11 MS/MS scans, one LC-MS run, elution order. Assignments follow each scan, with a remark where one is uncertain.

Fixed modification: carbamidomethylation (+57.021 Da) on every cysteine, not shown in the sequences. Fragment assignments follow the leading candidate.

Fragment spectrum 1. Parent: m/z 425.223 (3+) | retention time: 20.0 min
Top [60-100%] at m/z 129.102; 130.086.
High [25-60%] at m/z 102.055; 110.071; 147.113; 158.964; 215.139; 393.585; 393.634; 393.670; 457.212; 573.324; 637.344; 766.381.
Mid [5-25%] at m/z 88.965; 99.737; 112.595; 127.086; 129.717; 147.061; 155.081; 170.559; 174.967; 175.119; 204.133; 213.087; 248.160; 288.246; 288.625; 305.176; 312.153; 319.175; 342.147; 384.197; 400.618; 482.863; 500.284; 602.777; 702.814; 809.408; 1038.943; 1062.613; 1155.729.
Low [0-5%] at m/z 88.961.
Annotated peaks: 102.06 (Imm-E), 110.07 (Imm-H), 127.09 (b2-NH3++), 129.10 (y1-H2O), 130.09 (y1-NH3), 147.11 (y1), 248.16 (y2), 319.18 (b5++), 457.21 (b7++), 500.28 (b4), 573.32 (y5-CH4SO), 637.34 (b5), 766.38 (b6)
Proposed peptide: LRETHEM[+15.9949]LTK, 99%
Molecular formula: C53H92N16O18S
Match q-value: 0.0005
Observed mass: 1272.647 Da

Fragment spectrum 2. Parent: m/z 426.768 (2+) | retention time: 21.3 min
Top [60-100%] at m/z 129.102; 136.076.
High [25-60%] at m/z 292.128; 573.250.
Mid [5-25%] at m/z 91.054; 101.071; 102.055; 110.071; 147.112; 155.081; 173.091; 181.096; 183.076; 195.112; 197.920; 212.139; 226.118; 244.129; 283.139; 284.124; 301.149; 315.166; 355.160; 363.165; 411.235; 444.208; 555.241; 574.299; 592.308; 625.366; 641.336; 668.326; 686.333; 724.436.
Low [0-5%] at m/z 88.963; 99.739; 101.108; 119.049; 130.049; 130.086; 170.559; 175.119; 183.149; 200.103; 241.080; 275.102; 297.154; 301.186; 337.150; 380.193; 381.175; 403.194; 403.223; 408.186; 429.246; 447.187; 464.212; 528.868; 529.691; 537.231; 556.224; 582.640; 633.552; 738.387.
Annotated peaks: 101.11 (a1), 110.07 (Imm-H), 129.10 (y1-H2O), 130.09 (y1-NH3), 147.11 (y1), 244.13 (y2-H2O), 625.37 (y5), 724.44 (y6)
Proposed peptide: KVLHIDK, 90%
Molecular formula: C39H69N11O10
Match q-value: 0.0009
Observed mass: 851.521 Da

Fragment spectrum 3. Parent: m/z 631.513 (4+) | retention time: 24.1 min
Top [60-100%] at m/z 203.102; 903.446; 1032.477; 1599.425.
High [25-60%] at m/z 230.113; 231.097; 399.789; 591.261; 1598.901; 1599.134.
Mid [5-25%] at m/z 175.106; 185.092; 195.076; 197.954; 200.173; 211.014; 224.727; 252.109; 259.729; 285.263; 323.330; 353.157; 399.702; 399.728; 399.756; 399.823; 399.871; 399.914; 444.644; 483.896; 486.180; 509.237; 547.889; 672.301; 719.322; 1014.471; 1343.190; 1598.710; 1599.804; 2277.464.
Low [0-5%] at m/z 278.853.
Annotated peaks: 203.10 (a2), 231.10 (b2), 509.24 (y4), 672.30 (y5)
Proposed peptide: TETTDDAINHNNTGDDHYTNM[+15.9949]K, 60%; else something else, 40%
Observed mass: 2522.023 Da

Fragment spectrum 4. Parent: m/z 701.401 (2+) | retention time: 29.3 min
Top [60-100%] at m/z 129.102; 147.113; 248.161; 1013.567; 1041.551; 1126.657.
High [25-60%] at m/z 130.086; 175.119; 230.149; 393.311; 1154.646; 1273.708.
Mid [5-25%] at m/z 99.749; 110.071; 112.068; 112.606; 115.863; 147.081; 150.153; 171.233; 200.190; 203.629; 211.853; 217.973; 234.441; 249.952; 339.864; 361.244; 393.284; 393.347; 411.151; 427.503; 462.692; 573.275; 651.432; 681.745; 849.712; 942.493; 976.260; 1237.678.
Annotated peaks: 129.10 (y1-H2O), 130.09 (y1-NH3), 147.11 (y1), 230.15 (y2-H2O), 248.16 (y2), 361.24 (y3), 942.49 (b8), 1013.57 (a9), 1041.55 (b9), 1154.65 (b10), 1237.68 (b11-H2O), 1273.71 (y11)
Proposed peptide: KNANRPNFVITK, 90%
Molecular formula: C62H104N20O17
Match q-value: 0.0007
Observed mass: 1400.787 Da

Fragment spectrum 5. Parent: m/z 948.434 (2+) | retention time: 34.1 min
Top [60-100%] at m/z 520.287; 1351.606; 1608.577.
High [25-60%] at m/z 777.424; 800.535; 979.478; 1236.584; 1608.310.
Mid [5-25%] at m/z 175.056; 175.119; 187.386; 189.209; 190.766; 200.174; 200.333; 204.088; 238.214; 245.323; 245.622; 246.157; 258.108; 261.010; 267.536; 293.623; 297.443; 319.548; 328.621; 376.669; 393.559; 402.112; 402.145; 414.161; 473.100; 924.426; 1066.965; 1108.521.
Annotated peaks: 175.12 (y1), 258.11 (QE internal), 414.16 (b5-H2O), 520.29 (y4), 777.42 (y6), 979.48 (y8), 1108.52 (y9), 1236.58 (y10), 1351.61 (y11)
Proposed peptide: SSGAELDQESDEKPFTR, 90%
Molecular formula: C78H122N22O33
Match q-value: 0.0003
Observed mass: 1894.853 Da

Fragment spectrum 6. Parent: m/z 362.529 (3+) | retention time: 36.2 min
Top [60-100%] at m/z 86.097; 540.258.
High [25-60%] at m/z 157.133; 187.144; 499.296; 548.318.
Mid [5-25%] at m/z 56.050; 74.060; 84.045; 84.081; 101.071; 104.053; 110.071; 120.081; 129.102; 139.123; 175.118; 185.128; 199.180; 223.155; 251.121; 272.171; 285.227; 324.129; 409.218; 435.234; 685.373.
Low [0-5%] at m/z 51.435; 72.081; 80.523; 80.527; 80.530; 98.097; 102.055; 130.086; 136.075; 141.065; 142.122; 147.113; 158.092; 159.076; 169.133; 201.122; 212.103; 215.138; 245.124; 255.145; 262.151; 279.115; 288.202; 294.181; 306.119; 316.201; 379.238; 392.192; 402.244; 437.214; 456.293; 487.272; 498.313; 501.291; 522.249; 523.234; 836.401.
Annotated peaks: 74.06 (a1), 84.05 (Imm-E-H2O), 86.10 (Imm-L/I), 102.06 (Imm-E), 110.07 (Imm-H), 136.08 (Imm-Y), 158.09 (y1-NH3), 175.12 (y1), 187.14 (a2), 215.14 (b2), 255.15 (y2-NH3), 272.17 (y2), 306.12 (GEH-H2O internal), 324.13 (GEH internal), 435.23 (y3), 437.21 (LGEH internal), 548.32 (y4), 685.37 (y5)
Proposed peptide: TLGEHLYPR, 99%
Molecular formula: C49H76N14O14
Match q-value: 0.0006
Observed mass: 1084.565 Da

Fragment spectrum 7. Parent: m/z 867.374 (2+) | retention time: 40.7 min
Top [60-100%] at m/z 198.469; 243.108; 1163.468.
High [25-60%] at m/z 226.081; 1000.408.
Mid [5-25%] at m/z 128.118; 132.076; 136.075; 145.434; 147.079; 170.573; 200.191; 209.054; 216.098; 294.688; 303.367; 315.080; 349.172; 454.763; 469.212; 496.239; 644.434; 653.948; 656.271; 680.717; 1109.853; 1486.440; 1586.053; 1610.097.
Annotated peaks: 136.08 (Imm-Y), 216.10 (TN internal), 226.08 (b2-NH3), 243.11 (b2), 349.17 (y3), 496.24 (y4), 656.27 (y5), 1000.41 (y8), 1163.47 (y9)
Proposed peptide: NQTNIYQTDCFSDK, 90%
Molecular formula: C72H108N20O28S
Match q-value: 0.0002
Observed mass: 1732.733 Da

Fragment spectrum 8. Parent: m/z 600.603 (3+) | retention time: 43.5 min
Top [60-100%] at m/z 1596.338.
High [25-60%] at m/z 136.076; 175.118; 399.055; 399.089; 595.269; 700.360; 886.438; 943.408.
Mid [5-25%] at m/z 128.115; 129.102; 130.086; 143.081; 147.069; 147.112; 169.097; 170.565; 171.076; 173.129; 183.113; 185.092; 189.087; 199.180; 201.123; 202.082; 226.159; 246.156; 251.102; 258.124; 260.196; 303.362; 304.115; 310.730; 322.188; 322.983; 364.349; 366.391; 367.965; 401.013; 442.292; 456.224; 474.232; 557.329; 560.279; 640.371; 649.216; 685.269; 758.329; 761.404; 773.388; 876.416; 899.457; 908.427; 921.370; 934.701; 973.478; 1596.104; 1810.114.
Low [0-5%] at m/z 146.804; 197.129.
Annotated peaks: 129.10 (y1-H2O), 130.09 (y1-NH3), 136.08 (Imm-Y), 147.11 (y1), 171.08 (b2-H2O), 189.09 (b2), 260.20 (y2), 304.12 (b3), 557.33 (y5), 640.37 (y6-CH4SO), 876.42 (y8)
Proposed peptide: STDYQEISGDM[+15.9949]PAELK, 90%
Molecular formula: C75H118N18O31S
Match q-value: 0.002
Observed mass: 1798.787 Da

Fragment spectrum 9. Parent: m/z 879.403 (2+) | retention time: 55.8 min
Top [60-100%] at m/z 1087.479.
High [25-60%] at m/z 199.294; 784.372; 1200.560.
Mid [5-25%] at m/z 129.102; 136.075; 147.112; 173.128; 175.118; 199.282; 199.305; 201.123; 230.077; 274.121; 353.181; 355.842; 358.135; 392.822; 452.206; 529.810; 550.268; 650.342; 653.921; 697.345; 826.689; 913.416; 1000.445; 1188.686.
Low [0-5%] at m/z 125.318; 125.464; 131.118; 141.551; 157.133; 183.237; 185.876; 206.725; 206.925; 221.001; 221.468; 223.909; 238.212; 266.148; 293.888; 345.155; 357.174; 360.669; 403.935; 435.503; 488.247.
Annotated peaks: 173.13 (a2), 175.12 (y1), 201.12 (b2), 230.08 (ND internal), 357.17 (DQL internal), 358.14 (NDQ internal), 550.27 (y4), 697.35 (y5), 784.37 (y6), 913.42 (y7), 1000.45 (y8), 1087.48 (y9), 1200.56 (y10)
Proposed peptide: SINDQLSSESFNFNR, 99%
Molecular formula: C74H112N22O28
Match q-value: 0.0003
Observed mass: 1756.791 Da

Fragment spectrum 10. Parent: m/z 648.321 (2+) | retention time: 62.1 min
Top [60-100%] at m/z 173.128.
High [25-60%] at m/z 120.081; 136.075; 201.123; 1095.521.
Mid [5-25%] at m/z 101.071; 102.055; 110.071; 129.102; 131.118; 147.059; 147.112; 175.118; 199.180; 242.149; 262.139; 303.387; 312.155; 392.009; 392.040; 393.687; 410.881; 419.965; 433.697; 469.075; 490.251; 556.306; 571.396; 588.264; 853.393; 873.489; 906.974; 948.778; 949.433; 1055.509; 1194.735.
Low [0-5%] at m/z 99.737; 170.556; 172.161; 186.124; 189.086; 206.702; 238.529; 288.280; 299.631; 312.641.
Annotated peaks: 102.06 (Imm-E), 120.08 (Imm-F), 129.10 (y1-H2O), 147.11 (y1), 173.13 (a2), 201.12 (b2), 262.14 (y2), 312.16 (b3-H2O), 490.25 (y4), 853.39 (y7), 1095.52 (y9)
Proposed peptide: TVELDTFLDDK, 99%
Molecular formula: C57H90N12O22
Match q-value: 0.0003
Observed mass: 1294.627 Da

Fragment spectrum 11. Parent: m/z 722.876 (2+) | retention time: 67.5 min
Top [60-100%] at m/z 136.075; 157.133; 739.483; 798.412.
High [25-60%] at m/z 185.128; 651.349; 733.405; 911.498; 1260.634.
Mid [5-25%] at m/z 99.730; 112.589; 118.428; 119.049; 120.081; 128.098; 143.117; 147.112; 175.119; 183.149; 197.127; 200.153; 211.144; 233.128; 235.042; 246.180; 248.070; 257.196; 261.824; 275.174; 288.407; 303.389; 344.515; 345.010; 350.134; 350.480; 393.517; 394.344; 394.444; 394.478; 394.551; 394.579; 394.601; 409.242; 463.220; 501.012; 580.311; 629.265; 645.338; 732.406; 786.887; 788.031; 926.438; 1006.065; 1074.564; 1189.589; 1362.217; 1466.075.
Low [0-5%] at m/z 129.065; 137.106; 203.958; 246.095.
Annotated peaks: 120.08 (Imm-F), 136.08 (Imm-Y), 147.11 (y1), 157.13 (a2), 185.13 (b2), 246.18 (y2), 350.13 (ADY internal), 409.24 (y3), 463.22 (IADY internal), 580.31 (y5), 651.35 (y6), 798.41 (y7), 911.50 (y8), 1074.56 (y9), 1189.59 (y10), 1260.63 (y11)
Proposed peptide: AIADYLFANGYVK, 99%
Molecular formula: C69H101N15O19
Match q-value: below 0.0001
Observed mass: 1443.737 Da

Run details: Sample from Schistosoma mansoni. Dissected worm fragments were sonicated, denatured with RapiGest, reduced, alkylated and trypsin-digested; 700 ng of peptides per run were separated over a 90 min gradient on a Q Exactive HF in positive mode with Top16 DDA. Recorded for this sample: material: esophageal fragment of adult worm; time: adult, 45 days after mouse infection. Digestion protease: trypsin. Instrument = Q Exactive HF.